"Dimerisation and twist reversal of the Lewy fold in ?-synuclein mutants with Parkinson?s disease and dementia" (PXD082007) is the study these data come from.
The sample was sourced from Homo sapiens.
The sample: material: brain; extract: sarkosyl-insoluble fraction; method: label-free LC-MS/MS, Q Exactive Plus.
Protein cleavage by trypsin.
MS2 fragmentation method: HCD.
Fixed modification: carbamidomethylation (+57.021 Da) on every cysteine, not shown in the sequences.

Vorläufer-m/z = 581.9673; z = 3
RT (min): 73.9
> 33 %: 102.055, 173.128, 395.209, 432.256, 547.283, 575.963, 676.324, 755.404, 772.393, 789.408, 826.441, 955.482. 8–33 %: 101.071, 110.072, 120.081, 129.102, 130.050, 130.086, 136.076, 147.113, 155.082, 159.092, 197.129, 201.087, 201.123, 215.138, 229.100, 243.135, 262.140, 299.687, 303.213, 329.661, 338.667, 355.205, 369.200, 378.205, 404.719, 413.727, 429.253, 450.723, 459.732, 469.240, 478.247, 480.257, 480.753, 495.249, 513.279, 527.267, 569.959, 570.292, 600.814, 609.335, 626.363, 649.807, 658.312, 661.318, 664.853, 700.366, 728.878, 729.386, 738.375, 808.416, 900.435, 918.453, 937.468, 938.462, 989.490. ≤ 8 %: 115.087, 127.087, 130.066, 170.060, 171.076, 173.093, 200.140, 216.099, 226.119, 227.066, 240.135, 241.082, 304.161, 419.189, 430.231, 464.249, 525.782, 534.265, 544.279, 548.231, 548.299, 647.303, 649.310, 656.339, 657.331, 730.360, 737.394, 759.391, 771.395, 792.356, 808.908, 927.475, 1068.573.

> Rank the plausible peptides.
QVRELEAELEDERK - firm

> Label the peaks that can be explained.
{"101.071": "a1", "102.055": "E immonium", "129.102": "y1-H2O", "130.086": "y1-NH3", "147.113": "y1", "173.093": "int. EA-CO", "200.140": "a2", "201.087": "int. EA", "215.138": "int. EL-CO", "243.135": "int. EL", "303.213": "y2", "329.661": "y5-H2O 2+", "338.667": "y5 2+", "369.200": "b6-H2O 2+", "378.205": "b6 2+", "395.209": "y6 2+", "404.719": "b7-H2O 2+", "413.727": "b7 2+", "432.256": "y3", "450.723": "y7-H2O 2+", "459.732": "y7 2+", "469.240": "b8-H2O 2+", "478.247": "b8 2+", "495.249": "y8 2+", "513.279": "b4", "525.782": "b9-H2O 2+", "547.283": "y4", "575.963": "precursor-H2O 3+", "609.335": "b5-NH3", "626.363": "b5", "658.312": "y5-H2O", "676.324": "y5", "737.394": "b6-H2O", "738.375": "b6-NH3", "755.404": "b6", "771.395": "y6-H2O", "772.393": "y6-NH3", "789.408": "y6", "808.416": "y13 2+", "826.441": "b7", "900.435": "y7-H2O", "918.453": "y7", "937.468": "b8-H2O", "938.462": "b8-NH3", "955.482": "b8", "989.490": "y8", "1068.573": "b9"}

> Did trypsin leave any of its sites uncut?
Yes, 2: after R3 and R13.